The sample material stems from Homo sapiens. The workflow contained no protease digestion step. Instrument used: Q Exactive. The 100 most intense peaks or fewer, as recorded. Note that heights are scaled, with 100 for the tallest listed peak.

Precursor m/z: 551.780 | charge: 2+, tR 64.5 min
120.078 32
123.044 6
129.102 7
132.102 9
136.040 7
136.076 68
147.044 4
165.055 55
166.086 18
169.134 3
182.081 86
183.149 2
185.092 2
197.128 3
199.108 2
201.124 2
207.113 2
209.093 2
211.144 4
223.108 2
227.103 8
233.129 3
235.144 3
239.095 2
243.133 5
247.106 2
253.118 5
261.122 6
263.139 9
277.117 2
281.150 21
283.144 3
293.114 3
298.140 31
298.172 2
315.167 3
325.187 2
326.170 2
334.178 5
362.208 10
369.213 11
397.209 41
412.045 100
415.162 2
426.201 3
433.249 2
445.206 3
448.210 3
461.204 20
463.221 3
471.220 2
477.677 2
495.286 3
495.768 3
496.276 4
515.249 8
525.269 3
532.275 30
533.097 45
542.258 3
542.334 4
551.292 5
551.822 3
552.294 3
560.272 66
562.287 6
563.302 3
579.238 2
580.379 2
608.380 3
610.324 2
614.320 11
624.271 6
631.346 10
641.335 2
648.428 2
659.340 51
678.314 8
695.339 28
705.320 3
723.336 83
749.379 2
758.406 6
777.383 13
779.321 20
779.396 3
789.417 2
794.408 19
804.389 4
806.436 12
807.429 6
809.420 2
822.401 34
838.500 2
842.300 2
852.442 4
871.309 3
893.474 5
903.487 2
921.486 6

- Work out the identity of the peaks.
  136.08 → immonium Y
182.08 → y1
233.13 → a2
261.12 → b2
263.14 → y2-H2O
281.15 → y2
298.14 → internal-PEA
334.18 → internal-AVY
362.21 → y3-H2O
397.21 → internal-PEAV
461.20 → b4
463.22 → internal-EAVY
525.27 → y4-H2O
532.28 → a5
542.26 → b5-H2O
560.27 → b5
659.34 → internal-PEAVYV
695.34 → a6
705.32 → b6-H2O
723.34 → b6
794.41 → a7
804.39 → b7-H2O
822.40 → b7

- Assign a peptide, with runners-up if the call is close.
  YPEAVYVVY, 99%

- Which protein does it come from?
  GDP-Man:Man(3)GlcNAc(2)-PP-Dol alpha-1,2-mannosyltransferase (ALG11, Q2TAA5), residues 93 to 101.

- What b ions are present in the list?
  b2, b4, b5, b6 and b7.